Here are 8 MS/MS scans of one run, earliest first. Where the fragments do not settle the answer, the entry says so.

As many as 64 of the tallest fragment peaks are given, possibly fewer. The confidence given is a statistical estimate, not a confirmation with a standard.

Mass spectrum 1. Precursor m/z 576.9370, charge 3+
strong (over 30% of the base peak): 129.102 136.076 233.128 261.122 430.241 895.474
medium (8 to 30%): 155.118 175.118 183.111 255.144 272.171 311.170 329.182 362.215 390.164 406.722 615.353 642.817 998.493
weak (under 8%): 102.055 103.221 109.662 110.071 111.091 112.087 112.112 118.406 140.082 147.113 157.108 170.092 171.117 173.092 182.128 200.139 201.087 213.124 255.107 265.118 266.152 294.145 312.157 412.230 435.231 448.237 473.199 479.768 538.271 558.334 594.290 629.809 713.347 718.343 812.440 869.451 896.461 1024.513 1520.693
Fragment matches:
- 430.24: y_4+
- 136.08: imm(Y)
- 329.18: b_3+
- 272.17: y_2+
- 390.16: EPY internal
- 175.12: y_1+
- 183.11: b_2-NH3+
- 255.14: y_2-NH3+
- 311.17: b_3-H2O+
- 615.35: y_6+
- 406.72: y_8-H3PO4++
- 200.14: b_2+
- 629.81: b_12-H3PO4++
- 412.23: y_4-H2O+
- 182.13: b_2-H2O+
- 102.06: imm(E)
- 812.44: y_8-H3PO4+
- 112.09: imm(R-NH3)
- 312.16: b_3-NH3+
- 718.34: b_6+
- 558.33: y_5+
- 157.11: y_1-H2O+
Possible sequences:
1. KAEPYETS[+79.9663]QGKGTPR (prob. 98%)
Precursor mass error: +0.7 ppm
Protein's organism: Homo sapiens
Order taken from the database: K1-A2, P4-E6, T7-Q9, G12-T13

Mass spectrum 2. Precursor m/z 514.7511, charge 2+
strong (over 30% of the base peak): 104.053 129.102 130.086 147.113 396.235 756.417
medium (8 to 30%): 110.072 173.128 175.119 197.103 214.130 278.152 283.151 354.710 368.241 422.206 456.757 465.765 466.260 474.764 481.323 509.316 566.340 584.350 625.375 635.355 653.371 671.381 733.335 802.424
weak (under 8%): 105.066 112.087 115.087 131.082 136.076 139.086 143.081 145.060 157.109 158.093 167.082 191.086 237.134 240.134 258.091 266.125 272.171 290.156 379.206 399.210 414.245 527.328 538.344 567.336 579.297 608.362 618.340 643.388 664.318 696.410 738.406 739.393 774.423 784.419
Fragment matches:
- 129.10: y_1-H2O+
- 130.09: y_1-NH3+
- 147.11: y_1+
- 104.05: imm(M)
- 396.24: b_4-H3PO4+
- 653.37: b_7-H3PO4+
- 566.34: b_6-H3PO4+
- 283.15: b_3-H3PO4+
- 465.77: precursor-H3PO4++
- 278.15: y_2+
- 197.10: b_2-NH3+
- 509.32: b_5-H3PO4+
- 214.13: b_2+
- 422.21: y_4+
- 733.34: b_7-H2O+
- 784.42: b_8-H3PO4+
- 112.09: imm(R-NH3)
- 664.32: b_6+
- 774.42: y_8-H3PO4+
- 145.06: GS internal
Possible sequences:
1. RGS[+79.9663]LLGSMK (prob. 99%)
Precursor mass error: -0.9 ppm
Protein's organism: Homo sapiens
Order taken from the database: R1-G2, S3-L5

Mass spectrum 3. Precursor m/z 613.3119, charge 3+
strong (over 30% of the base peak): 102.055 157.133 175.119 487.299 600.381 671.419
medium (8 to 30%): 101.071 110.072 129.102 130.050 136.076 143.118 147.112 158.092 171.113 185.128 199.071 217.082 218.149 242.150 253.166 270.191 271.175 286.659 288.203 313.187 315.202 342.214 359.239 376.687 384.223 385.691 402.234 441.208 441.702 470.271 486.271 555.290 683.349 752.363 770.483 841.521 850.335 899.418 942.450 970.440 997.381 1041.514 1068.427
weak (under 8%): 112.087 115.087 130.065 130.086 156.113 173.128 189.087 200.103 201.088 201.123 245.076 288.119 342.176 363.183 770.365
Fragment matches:
- 671.42: y_6+
- 175.12: y_1+
- 600.38: y_5+
- 102.06: imm(E)
- 487.30: y_4+
- 157.13: AI-CO internal
- 683.35: b_6-H3PO4+
- 313.19: AIQ internal
- 770.48: y_7+
- 841.52: y_8+
- 486.27: b_4+
- 359.24: y_3+
- 143.12: AV-CO internal
- 970.44: b_9-H3PO4+
- 555.29: b_5-H3PO4+
- 199.07: TD-H2O internal
- 899.42: b_8-H3PO4+
- 253.17: b_2-NH3+
- 384.22: AIQA internal
- 271.18: y_2-NH3+
- 242.15: IQ internal
- 185.13: AI internal
- 217.08: TD internal
- 158.09: y_1-NH3+
- 1068.43: b_9+
- 288.20: y_2+
- 171.11: AV internal
- 270.19: b_2+
- 470.27: y_4-NH3+
- 997.38: b_8+
- 342.21: y_3-NH3+
- 101.07: imm(Q)
- 385.69: b_7-H3PO4++
- 850.34: b_7-H2O+
- 200.10: QA internal
- 189.09: TD-CO internal
- 112.09: imm(R-NH3)
- 201.09: EA internal
- 288.12: SEA internal
- 342.18: b_6-H3PO4++
- 770.37: b_7-H3PO4+
Possible sequences:
1. LRTDS[+79.9663]QSEAVAIQAIR (prob. 90%)
2. LRT[+79.9663]DSQSEAVAIQAIR (prob. 5%)
Too few site-determining ions to place the modification firmly.
Precursor mass error: +2.4 ppm
Protein's organism: Homo sapiens
Order taken from the database: L1-R2, T3-D4, S5-E8

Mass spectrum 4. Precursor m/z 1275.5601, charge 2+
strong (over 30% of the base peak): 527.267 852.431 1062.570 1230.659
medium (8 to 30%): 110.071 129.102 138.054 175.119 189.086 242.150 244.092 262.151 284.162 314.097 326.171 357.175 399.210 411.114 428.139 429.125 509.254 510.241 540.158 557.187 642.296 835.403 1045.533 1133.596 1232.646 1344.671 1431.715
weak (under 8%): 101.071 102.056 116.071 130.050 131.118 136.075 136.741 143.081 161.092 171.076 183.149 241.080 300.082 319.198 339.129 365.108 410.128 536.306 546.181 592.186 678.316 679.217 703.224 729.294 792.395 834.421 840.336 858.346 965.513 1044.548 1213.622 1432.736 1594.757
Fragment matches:
- 852.43: y_7+
- 527.27: y_4+
- 1230.66: y_11+
- 1062.57: y_9+
- 399.21: y_3+
- 262.15: y_2+
- 175.12: y_1+
- 284.16: b_3-H2O+
- 242.15: LQ internal
- 642.30: y_5+
- 510.24: y_4-NH3+
- 835.40: y_7-NH3+
- 1133.60: y_10+
- 244.09: QD internal
- 189.09: b_2+
- 110.07: imm(H)
- 509.25: y_4-H2O+
- 1045.53: y_9-NH3+
- 326.17: PLD internal
- 357.18: LQD internal
- 171.08: b_2-H2O+
- 1044.55: y_9-H2O+
- 965.51: y_8+
- 834.42: y_7-H2O+
- 136.08: imm(Y)
- 102.06: imm(E)
- 858.35: b_8-H3PO4+
- 161.09: a_2+
- 1213.62: y_11-NH3+
- 536.31: PLPLD internal
- 101.07: imm(Q)
- 678.32: PLDQHS internal
Possible sequences:
1. STLQDS[+79.9663]DEYSNPAPLPLDQHSR (prob. 85%)
Precursor mass error: -0.6 ppm
Protein's organism: Homo sapiens
Order taken from the database: S1-T2, L3-N11, P16-L17

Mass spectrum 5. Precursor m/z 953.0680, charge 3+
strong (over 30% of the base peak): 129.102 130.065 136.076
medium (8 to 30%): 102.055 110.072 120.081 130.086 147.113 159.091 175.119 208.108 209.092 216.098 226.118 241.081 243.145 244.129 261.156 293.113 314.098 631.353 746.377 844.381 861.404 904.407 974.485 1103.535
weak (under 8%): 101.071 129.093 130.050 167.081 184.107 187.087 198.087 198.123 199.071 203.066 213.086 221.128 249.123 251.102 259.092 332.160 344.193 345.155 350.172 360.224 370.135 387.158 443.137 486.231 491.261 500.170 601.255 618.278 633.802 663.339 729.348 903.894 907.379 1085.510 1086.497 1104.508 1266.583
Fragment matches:
- 129.10: y_1-H2O+
- 136.08: imm(Y)
- 159.09: imm(W)
- 226.12: b_2-NH3+
- 102.06: imm(E)
- 261.16: y_2+
- 120.08: imm(F)
- 746.38: y_6+
- 147.11: y_1+
- 130.09: y_1-NH3+
- 974.49: y_8+
- 631.35: y_5+
- 243.15: b_2+
- 241.08: EE-H2O internal
- 861.40: y_7+
- 1103.54: y_9+
- 216.10: NT internal
- 293.11: YE internal
- 244.13: y_2-NH3+
- 844.38: y_7-NH3+
- 221.13: TF-CO internal
- 729.35: y_6-NH3+
- 259.09: EE internal
- 360.22: y_3+
- 249.12: TF internal
- 486.23: DRDV internal
- 633.80: y_10++
- 344.19: b_3+
- 1086.50: y_9-NH3+
- 350.17: TFT internal
- 491.26: b_4+
- 345.16: AWS internal
- 332.16: TFT-H2O internal
- 198.09: NT-H2O internal
- 203.07: SD internal
Possible sequences:
1. KNTFTAWSDEES[+79.9663]DYEIDDRDVNK (prob. 55%)
2. KNTFTAWS[+79.9663]DEESDYEIDDRDVNK (prob. 35%)
3. KNTFT[+79.9663]AWSDEESDYEIDDRDVNK (prob. 5%)
Too few site-determining ions to place the modification firmly.
Protein's organism: Homo sapiens

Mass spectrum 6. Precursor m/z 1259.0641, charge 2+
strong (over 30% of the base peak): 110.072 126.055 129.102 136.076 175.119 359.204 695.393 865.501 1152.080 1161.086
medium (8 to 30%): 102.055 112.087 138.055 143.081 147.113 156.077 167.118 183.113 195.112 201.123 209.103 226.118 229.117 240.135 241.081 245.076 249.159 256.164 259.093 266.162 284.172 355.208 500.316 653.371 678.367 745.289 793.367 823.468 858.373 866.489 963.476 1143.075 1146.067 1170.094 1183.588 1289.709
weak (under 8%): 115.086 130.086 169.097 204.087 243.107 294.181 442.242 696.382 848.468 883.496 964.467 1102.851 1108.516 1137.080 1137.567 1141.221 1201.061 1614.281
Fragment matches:
- 359.20: y_3+
- 695.39: y_6-H3PO4+
- 175.12: y_1+
- 865.50: y_8-H3PO4+
- 793.37: y_6+
- 963.48: y_8+
- 1289.71: y_12-H3PO4+
- 1146.07: y_21-H3PO4++
- 858.37: b_9-H2O+
- 112.09: imm(R-NH3)
- 745.29: b_8-H2O+
- 442.24: y_4-H3PO4+
Possible sequences:
1. AGMSSNQSISS[+79.9663]PVLDAVPRT[+79.9663]PSR (prob. 25%)
2. AGMS[+79.9663]SNQSISSPVLDAVPRT[+79.9663]PSR (prob. 15%)
3. AGMSSNQS[+79.9663]ISSPVLDAVPRT[+79.9663]PSR (prob. 15%)
4. AGMSS[+79.9663]NQSISSPVLDAVPRT[+79.9663]PSR (prob. 15%)
Too few site-determining ions to place the modification firmly.

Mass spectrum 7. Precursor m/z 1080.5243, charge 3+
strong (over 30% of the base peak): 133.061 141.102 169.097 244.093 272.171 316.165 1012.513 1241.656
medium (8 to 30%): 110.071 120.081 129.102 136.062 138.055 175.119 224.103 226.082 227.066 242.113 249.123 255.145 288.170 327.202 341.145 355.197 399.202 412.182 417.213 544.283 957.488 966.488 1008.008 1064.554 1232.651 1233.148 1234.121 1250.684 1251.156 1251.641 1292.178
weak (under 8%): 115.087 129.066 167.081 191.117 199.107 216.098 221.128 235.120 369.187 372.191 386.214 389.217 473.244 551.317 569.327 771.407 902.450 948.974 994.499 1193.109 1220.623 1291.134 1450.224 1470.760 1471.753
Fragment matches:
- 169.10: PA internal
- 244.09: b_2+
- 1012.51: y_10+
- 316.17: PAF internal
- 1241.66: y_25-H3PO4++
- 141.10: PA-CO internal
- 272.17: y_2+
- 957.49: y_19-H3PO4++
- 120.08: imm(F)
- 417.21: PAFT internal
- 227.07: b_2-NH3+
- 412.18: b_4+
- 341.15: b_3+
- 355.20: PSGI internal
- 175.12: y_1+
- 242.11: PSG internal
- 255.15: y_2-NH3+
- 1292.18: y_26-H3PO4++
- 226.08: b_2-H2O+
- 1064.55: y_21-H3PO4++
- 1008.01: y_20-H3PO4++
- 249.12: FT internal
- 544.28: y_5+
- 110.07: imm(H)
- 224.10: PSG-H2O internal
- 771.41: y_7+
- 235.12: PH internal
- 216.10: a_2+
- 473.24: y_4+
- 221.13: FT-CO internal
- 369.19: y_3-NH3+
- 386.21: y_3+
- 994.50: y_10-H2O+
- 1450.22: y_28++
- 199.11: TP internal
- 569.33: PSGILT internal
Possible sequences:
1. DQPAFTPSGILTPHALGSRNS[+79.9663]PGSQVASNPR (prob. 75%)
2. DQPAFTPSGILT[+79.9663]PHALGSRNSPGSQVASNPR (prob. 15%)
3. DQPAFTPSGILTPHALGS[+79.9663]RNSPGSQVASNPR (prob. 10%)
Too few site-determining ions to place the modification firmly.
Protein's organism: Homo sapiens

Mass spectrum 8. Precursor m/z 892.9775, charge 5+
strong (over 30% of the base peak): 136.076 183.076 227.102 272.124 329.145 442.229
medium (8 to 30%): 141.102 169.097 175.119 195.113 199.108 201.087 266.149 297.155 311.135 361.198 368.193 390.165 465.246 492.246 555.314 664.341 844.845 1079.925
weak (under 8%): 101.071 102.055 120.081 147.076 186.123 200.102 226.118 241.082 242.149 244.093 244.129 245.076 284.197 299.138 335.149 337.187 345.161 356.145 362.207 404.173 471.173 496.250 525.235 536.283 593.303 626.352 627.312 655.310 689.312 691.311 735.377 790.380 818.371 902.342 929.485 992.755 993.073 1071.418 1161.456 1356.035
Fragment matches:
- 329.15: b_4+
- 272.12: b_3+
- 227.10: PE internal
- 442.23: b_5+
- 136.08: imm(Y)
- 183.08: b_2-H2O+
- 297.16: PAQ internal
- 266.15: PAP internal
- 390.17: YPE internal
- 201.09: b_2+
- 199.11: PE-CO internal
- 169.10: AP internal
- 555.31: b_6+
- 492.25: PPAPE internal
- 195.11: PP internal
- 368.19: APAQ internal
- 175.12: y_1+
- 465.25: PAPAQ internal
- 141.10: AP-CO internal
- 311.14: b_4-H2O+
- 102.06: a_1+
- 496.25: PAQAGA internal
- 335.15: y_2+
- 689.31: y_5-H3PO4+
- 345.16: y_5-H3PO4++
- 200.10: AQ internal
- 471.17: PEED internal
- 536.28: PAPAQA internal
- 245.08: ED internal
- 244.13: a_3+
- 101.07: imm(Q)
- 337.19: APAP internal
- 242.15: AGL internal
- 404.17: y_3-H3PO4+
- 356.15: PEE internal
- 626.35: b_7+
- 226.12: GAP internal
- 284.20: GLL internal
Possible sequences:
1. [+42.0106]-SAAGLLAPAPAQAGAPPAPEY[+79.9663]YPEEDEELESAEDDERS[+79.9663]C[+57.0215]R (prob. 35%)
2. [+42.0106]-SAAGLLAPAPAQAGAPPAPEYY[+79.9663]PEEDEELESAEDDERS[+79.9663]C[+57.0215]R (prob. 20%)
3. [+42.0106]-SAAGLLAPAPAQAGAPPAPEYYPEEDEELES[+79.9663]AEDDERS[+79.9663]C[+57.0215]R (prob. 15%)
4. [+42.0106]-SAAGLLAPAPAQAGAPPAPEY[+79.9663]Y[+79.9663]PEEDEELESAEDDERSC[+57.0215]R (prob. 15%)
Too few site-determining ions to place the modification firmly.
Protein's organism: Homo sapiens

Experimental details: The biological source of the sample is Homo sapiens. Experimental condition: health: multiple myeloma; strain: MM.1S; extract: phosphopeptide enrichment (Fe3+-IMAC). The digest was prepared with trypsin. Which instrument and fragmentation? Q Exactive Plus and HCD.